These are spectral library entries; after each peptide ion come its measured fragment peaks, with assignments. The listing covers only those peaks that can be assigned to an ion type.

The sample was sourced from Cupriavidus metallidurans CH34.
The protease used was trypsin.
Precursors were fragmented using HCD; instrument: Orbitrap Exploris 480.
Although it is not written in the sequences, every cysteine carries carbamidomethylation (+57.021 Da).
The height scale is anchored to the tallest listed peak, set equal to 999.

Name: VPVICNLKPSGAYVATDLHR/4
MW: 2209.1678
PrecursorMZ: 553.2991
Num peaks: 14
169.13 894 a2
175.12 565 y1
197.13 737 b2
296.20 224 b3
312.18 332 y2
388.17 208 int(ICN)
425.26 359 y3
540.29 271 y4
641.34 939 y5
697.38 256 int(PVICNL)
712.38 999 y6
796.43 225 b7
811.44 260 y7
1286.65 303 y12
Est. probability: 0.99